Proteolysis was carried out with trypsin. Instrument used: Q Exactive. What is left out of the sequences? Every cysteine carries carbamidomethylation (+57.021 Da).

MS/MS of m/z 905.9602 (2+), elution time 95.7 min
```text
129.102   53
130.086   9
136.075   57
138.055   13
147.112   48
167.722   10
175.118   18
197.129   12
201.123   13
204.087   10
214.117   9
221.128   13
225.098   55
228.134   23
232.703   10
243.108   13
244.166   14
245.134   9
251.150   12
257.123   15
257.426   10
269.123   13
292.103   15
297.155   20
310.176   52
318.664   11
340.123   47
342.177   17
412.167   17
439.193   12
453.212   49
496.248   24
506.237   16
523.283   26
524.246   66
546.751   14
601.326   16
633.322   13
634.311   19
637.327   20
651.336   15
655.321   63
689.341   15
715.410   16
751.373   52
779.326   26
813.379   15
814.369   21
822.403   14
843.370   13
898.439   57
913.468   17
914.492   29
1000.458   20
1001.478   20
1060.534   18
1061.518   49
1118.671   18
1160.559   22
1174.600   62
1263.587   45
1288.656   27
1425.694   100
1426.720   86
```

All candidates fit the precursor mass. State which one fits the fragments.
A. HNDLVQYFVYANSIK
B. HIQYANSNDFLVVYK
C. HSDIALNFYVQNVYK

C
The counts of b and y ions that match are 1 for A, 5 for B and 17 for C.

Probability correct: 0.99
Annotated peaks: y1 = 147.112, y2 = 310.176, y4 = 523.283, y5 = 651.336, y7 = 913.468, y8 = 1060.534, y9 = 1174.600, b2 = 225.098, b3 = 340.123, b4 = 453.212, b5 = 524.246, b6 = 637.327, b7 = 751.373, b8 = 898.439, b9 = 1061.518, b10 = 1160.559, b11 = 1288.656, y1-H2O = 129.102, y1-NH3 = 130.086, y5-NH3 = 634.311, b5-H2O = 506.237, a5 = 496.248, internal NV = 214.117, internal LN = 228.134, internal QN = 243.108, internal VQN = 342.177, imm Y = 136.075